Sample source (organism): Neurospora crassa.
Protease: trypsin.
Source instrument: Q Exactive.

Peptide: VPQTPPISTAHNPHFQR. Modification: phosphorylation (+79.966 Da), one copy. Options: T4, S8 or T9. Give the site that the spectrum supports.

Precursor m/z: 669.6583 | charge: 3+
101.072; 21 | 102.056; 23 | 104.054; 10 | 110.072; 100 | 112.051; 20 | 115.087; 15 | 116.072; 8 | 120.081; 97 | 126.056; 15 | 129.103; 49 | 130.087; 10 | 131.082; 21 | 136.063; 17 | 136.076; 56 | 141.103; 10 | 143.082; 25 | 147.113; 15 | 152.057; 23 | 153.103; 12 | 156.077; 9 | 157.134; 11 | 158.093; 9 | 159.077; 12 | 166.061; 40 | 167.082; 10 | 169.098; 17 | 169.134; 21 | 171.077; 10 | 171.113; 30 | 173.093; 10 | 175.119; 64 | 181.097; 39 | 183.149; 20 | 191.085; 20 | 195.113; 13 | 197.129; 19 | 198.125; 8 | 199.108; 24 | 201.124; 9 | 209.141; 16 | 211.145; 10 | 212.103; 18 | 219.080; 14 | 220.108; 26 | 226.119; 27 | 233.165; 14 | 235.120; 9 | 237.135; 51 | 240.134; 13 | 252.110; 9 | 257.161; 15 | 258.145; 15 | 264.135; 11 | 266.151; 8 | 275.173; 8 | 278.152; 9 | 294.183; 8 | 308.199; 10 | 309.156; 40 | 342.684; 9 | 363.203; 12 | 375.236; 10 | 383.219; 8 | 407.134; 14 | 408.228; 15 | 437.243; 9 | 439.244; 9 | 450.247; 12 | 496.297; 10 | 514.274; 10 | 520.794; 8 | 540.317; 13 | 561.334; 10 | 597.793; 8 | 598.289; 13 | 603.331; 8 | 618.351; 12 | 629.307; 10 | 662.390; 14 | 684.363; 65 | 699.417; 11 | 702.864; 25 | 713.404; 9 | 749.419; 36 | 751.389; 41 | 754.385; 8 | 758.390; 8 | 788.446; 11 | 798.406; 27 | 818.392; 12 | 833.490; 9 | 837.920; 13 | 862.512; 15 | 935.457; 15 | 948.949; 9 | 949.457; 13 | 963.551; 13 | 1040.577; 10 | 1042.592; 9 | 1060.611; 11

Site = T4; peptide = VPQT(ph)PPISTAHNPHFQR. When tested against y10++ at 597.793, y12++ at 702.864 and y13++ at 751.389, the placement at T4 holds and the placement at S8 does not. With the modification on T4 there is a fit to y10++ at 597.793, y12++ at 702.864 and y13++ at 751.389; with it on T9 there is not.

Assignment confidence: firm
Ion assignments: 175.119 is y1 | 450.247 is y3 | 684.363 is y5 | 342.684 is y5++ | 798.406 is y6 | 935.457 is y7 | 597.793 is y10++ | 702.864 is y12++ | 751.389 is y13++ | 197.129 is b2 | 158.093 is y1-NH3 | 408.228 is b4-H3PO4 | 169.134 is a2 | 308.199 is int(PPI) | 407.134 is int(PQT(ph)) | 101.072 is Imm-Q | 110.072 is Imm-H | 120.081 is Imm-F